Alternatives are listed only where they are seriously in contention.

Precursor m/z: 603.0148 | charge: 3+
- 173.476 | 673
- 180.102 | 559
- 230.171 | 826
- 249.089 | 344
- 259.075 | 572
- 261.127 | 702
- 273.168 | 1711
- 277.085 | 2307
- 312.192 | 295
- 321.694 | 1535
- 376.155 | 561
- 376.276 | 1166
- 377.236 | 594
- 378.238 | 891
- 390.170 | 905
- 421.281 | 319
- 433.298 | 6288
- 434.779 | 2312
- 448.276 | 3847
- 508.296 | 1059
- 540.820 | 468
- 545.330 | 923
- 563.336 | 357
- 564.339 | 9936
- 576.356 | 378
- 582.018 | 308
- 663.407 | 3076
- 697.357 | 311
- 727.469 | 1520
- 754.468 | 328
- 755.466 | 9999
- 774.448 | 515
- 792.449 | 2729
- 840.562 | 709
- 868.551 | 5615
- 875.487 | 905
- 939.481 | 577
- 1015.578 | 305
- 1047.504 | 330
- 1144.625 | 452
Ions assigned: tag ion at 230.171, int M(ox)E-CO at 249.089, int M(ox)E-H2O at 259.075, int LM(ox) at 261.127, int M(ox)E at 277.085, int M(ox)EV at 376.155, y1 at 376.276, b1 at 377.236, int LM(ox)E at 390.170, int PPLL at 421.281, y2 at 433.298, b2 at 448.276, b3 at 545.330, y3 at 564.339, y4 at 663.407, int PPLLM(ox)E at 697.357, a5 at 727.469, b5 at 755.466, y5 at 792.449, b6 at 868.551, y6-CH4SO at 875.487, y6 at 939.481, b7 at 1015.578, b8 at 1144.625
Candidate sequences: {"(tmt)-FAPPLLM(ox)EVMGK(tmt)": "99%"}
Modified residues: a TMT 6/10/11-plex tag on the N-terminus, oxidation on M7 and a TMT 6/10/11-plex tag on K12 | Formula: C78[13C]8H141N15[15N]2O20S2 | Precursor error: +2.0 ppm | Matched intensity: 82% | Protein match: Choline transporter-like protein (CHLRE_01g021500v5, A0A2K3E635) | Taxon: Chlamydomonas reinhardtii | Neutral mass: 1806.023 Da | Residues whose order the peaks leave open: P4-L5

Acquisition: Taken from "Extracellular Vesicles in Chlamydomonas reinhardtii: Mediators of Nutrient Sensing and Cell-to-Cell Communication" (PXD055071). The sample derives from Chlamydomonas reinhardtii. Enzyme used for proteolysis: trypsin. The spectra come from Orbitrap Fusion, and fragmentation was by HCD.